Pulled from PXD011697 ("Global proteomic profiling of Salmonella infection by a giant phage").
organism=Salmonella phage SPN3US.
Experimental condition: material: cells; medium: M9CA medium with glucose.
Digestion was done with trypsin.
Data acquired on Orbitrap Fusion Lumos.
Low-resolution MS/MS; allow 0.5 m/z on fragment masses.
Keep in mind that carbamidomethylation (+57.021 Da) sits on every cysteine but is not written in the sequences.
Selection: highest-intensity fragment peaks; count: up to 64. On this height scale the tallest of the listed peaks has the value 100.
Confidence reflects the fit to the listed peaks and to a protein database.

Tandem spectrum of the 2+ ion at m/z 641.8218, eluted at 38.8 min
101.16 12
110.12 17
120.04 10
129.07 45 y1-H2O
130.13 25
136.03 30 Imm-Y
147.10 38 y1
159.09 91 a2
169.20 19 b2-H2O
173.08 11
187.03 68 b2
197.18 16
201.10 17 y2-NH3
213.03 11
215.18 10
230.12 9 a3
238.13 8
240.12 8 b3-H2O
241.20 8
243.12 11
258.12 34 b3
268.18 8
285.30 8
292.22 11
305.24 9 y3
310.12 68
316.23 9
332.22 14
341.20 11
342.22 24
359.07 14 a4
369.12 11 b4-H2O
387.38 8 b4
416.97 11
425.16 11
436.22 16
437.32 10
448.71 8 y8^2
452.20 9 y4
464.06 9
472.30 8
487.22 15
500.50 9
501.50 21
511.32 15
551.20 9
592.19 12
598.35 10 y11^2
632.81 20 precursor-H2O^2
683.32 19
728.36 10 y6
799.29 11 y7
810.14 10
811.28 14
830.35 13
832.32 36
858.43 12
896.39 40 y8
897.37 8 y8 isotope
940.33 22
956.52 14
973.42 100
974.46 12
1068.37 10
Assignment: SVAEPAYLM[Oxidation]SAK
Chance of being right: 0.99
Lower-ranked matches: none in contention
Elemental formula: C56H91N13O19S; Calculated mass: 1281.6275 Da; Share of listed intensity explained: 43%; Cleavages seen: 9 of 11; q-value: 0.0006; Taxon: Salmonella phage; Neutral mass: 1281.629 Da